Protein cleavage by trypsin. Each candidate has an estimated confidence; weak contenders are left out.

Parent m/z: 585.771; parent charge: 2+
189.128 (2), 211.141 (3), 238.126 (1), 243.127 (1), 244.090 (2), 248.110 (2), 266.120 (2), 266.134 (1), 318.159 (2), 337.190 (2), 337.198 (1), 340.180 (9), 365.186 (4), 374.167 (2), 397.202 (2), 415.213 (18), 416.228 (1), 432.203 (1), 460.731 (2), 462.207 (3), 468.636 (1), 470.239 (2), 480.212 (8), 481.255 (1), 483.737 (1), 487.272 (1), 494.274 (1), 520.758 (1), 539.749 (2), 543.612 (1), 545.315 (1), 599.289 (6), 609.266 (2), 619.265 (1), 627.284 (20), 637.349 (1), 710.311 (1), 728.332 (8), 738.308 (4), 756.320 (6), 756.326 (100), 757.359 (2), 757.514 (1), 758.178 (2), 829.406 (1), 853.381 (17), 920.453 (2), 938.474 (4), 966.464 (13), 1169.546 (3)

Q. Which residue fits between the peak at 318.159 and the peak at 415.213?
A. The gap amounts to 97.054; the matching residue is proline (P) at residue mass 97.053.

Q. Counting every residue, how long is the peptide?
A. It contains 11 residues.

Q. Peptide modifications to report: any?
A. No modification to report.

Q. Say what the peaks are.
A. [(318.159, "y3 +IEG"), (415.213, "y4 +P"), (266.120, "b3 +HGA"), (365.186, "b4 +V"), (480.212, "b5 +D"), (627.284, "b6 +F"), (756.326, "b7 +E"), (853.381, "b8 +P"), (966.464, "b9 +I"), (483.737, "b9^2+"), (397.202, "y4-H2O"), (248.110, "b3-H2O"), (462.207, "b5-H2O"), (609.266, "b6-H2O"), (738.308, "b7-H2O"), (238.126, "a3"), (337.198, "a4"), (599.289, "a6"), (728.332, "a7"), (211.141, "internal PI"), (374.167, "internal FEP")]

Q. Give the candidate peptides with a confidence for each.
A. HGAVDFEPIEG
Est. probability: 0.99

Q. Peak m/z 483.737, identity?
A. m/z 483.737 is b9^2+: the first 9 residues (HGAVDFEPI), charge 2+.